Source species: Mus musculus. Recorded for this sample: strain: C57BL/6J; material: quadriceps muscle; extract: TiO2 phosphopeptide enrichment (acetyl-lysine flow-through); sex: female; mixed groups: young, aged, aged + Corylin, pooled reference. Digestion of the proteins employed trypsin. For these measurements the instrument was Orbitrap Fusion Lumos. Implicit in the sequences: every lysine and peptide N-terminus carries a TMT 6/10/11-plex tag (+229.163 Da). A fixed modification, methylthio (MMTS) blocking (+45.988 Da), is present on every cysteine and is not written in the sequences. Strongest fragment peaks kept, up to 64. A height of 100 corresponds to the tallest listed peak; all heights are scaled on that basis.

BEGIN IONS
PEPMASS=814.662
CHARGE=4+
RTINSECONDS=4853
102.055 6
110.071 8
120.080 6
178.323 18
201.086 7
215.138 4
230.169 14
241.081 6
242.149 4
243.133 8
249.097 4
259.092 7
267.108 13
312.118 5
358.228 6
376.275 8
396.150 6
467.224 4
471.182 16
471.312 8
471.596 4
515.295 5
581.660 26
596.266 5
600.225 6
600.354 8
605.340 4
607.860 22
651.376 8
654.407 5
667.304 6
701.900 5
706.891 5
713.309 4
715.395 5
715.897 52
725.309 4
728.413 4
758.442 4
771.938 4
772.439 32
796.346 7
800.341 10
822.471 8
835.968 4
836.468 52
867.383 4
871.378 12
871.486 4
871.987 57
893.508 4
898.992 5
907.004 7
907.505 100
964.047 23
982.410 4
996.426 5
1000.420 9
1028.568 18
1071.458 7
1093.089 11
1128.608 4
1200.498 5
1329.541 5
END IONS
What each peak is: 471.18 = y4, 600.23 = y5 +E, 713.31 = y6 +L, 800.34 = y7 +S, 871.38 = y8 +A, 1000.42 = y9 +E, 1071.46 = y10 +A, 1200.50 = y11 +E, 1329.54 = y12 +E, 358.23 = b1 +Q, 471.31 = b2 +I, 600.35 = b3 +E, 728.41 = b4 +Q, 607.86 = b6++ +EK, 651.38 = b7++ +S, 715.90 = b8++ +E, 772.44 = b9++ +L, 836.47 = b10++ +Q, 871.99 = b11++ +A, 907.51 = b12++ +A, 964.05 = b13++ +L, 1028.57 = b14++ +E, 1093.09 = b15++ +E, 1128.61 = b16++ +A, 982.41 = y9-H2O, 706.89 = b8-H2O++, 898.99 = b12-NH3++, 201.09 = internal EA, 215.14 = internal IE-CO, 241.08 = internal EE-H2O, 242.15 = internal LQ, 243.13 = internal IE, 249.10 = internal EH-H2O, 259.09 = internal EE, 267.11 = internal EH, 396.15 = internal EHE, 467.22 = internal SLEH, 102.06 = E immonium, 110.07 = H immonium, 230.17 = intact tag
Sequence: QIEQEKSELQAALEEAEASLEHEEG (0.99)
Molecular formula: C132[13C]8H225N33[15N]2O53; Share of listed intensity explained: 79%; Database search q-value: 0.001; Source protein: Myosin-1 (Myh1, Q5SX40); Protein positions: 1539-1563; Species: Mus musculus; Cleavage: one end was not made by the enzyme; Order not fixed by the main ion series: E5-K6, H22-G25